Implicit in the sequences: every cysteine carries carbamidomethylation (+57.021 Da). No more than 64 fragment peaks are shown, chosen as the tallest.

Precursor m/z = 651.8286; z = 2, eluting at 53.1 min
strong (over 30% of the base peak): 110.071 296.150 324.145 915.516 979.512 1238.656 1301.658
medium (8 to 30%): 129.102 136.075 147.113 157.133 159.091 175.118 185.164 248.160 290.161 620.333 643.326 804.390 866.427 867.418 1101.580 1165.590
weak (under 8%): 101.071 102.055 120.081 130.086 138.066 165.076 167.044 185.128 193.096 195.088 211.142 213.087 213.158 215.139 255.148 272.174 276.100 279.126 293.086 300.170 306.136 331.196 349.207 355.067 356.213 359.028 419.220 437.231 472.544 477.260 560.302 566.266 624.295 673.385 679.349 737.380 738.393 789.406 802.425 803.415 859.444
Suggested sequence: HWIELM(+15.99)QTTK [high, 99%]
Elemental formula: C58H91N15O17S; Theoretical neutral mass: 1301.6438 Da; Precursor mass error: -0.9 ppm; Share of listed intensity explained: 64%; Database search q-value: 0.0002; Organism: Drosophila melanogaster; Measured neutral mass: 1301.643 Da; Order not shown by the fragments: none
Assignments:
101.071  imm Q
102.055  imm E
110.071  imm H
129.102  y1-H2O
130.086  y1-NH3
147.113  y1
159.091  imm W
248.160  y2
272.174  internal-WI-CO
276.100  internal-M(+15.99)Q
296.150  a2
300.170  internal-WI
306.136  b2-H2O
324.145  b2
331.196  y3-H2O
349.207  y3
419.220  b3-H2O
437.231  b3
477.260  y4
560.302  y5-CH4SO
566.266  b4
624.295  y5
673.385  y6-CH4SO
679.349  b5
737.380  y6
802.425  y7-CH4SO
866.427  y7
915.516  y8-CH4SO
979.512  y8
1165.590  y9

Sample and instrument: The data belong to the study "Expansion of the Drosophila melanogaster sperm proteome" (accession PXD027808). Source species: Drosophila melanogaster. Sample conditions: strain: w1118; material: sperm from seminal vesicles; time: 7 days old; medium: cornmeal medium. Enzyme: trypsin. The instrument was Q Exactive.